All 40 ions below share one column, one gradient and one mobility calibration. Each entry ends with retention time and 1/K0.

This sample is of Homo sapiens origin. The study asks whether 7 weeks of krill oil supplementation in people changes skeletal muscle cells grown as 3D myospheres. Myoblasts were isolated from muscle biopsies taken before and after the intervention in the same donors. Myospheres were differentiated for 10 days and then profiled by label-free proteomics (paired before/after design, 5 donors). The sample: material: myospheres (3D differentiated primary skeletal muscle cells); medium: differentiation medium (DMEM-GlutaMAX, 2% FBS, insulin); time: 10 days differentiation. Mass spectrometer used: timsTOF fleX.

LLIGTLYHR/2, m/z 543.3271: 25.2 min, 1/K0 0.888
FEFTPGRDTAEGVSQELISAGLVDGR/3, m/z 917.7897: 36.5 min, 1/K0 0.968
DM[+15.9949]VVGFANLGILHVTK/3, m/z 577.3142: 35.1 min, 1/K0 0.876
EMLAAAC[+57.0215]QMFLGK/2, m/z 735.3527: 34.7 min, 1/K0 0.997
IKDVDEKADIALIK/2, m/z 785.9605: 20.7 min, 1/K0 1.015
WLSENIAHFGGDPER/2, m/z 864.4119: 33.9 min, 1/K0 1.055
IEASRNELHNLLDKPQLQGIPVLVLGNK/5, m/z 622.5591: 34.7 min, 1/K0 0.901
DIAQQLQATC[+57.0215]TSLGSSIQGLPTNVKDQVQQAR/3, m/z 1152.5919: 35.8 min, 1/K0 1.122
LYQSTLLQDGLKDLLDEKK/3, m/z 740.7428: 36.8 min, 1/K0 0.988
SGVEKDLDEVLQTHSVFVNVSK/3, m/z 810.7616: 33.2 min, 1/K0 0.960
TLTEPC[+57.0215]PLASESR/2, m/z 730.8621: 21.1 min, 1/K0 0.949
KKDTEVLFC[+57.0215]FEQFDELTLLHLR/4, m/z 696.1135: 39.9 min, 1/K0 0.880
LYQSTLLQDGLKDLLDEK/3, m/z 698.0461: 40.4 min, 1/K0 0.961
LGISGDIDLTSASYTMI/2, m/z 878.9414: 41.7 min, 1/K0 1.078
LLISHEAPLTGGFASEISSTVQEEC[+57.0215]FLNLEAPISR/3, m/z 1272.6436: 41.6 min, 1/K0 1.159
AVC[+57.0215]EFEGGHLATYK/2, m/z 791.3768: 19.6 min, 1/K0 1.018
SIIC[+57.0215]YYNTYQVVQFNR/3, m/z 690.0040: 33.6 min, 1/K0 0.904
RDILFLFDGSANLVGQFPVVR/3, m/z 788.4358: 41.9 min, 1/K0 1.051
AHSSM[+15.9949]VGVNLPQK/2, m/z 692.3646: 12.8 min, 1/K0 0.924
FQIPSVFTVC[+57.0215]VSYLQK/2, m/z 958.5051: 41.5 min, 1/K0 1.141
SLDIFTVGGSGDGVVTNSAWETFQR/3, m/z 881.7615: 39.8 min, 1/K0 1.045
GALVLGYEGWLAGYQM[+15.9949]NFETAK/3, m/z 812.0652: 40.7 min, 1/K0 0.983
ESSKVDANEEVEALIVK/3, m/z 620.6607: 28.1 min, 1/K0 0.876
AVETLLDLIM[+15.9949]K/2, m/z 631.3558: 39.3 min, 1/K0 0.926
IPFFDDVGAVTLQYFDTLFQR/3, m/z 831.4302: 42.1 min, 1/K0 1.055
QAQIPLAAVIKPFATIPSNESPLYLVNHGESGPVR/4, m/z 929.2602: 40.2 min, 1/K0 1.123
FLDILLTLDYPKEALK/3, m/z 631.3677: 41.4 min, 1/K0 0.920
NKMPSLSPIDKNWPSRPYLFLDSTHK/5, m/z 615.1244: 30.8 min, 1/K0 0.858
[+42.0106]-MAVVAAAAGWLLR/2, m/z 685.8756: 28.1 min, 1/K0 1.058
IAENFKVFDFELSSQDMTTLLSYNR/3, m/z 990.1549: 41.7 min, 1/K0 1.020
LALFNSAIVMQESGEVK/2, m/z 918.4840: 35.6 min, 1/K0 1.119
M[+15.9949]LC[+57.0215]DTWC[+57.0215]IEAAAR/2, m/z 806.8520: 28.6 min, 1/K0 1.005
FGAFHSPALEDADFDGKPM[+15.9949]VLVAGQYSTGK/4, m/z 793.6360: 30.9 min, 1/K0 1.008
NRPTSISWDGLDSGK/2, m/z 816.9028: 23.0 min, 1/K0 1.015
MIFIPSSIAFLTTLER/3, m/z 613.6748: 42.1 min, 1/K0 0.922
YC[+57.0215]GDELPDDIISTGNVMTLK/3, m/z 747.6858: 36.0 min, 1/K0 0.929
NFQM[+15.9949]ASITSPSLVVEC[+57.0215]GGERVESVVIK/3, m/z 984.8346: 33.6 min, 1/K0 1.156
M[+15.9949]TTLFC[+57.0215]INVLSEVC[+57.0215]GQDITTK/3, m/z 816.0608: 40.2 min, 1/K0 0.989
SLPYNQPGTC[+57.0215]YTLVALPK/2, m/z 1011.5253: 33.1 min, 1/K0 1.147
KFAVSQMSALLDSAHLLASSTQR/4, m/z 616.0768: 36.7 min, 1/K0 0.862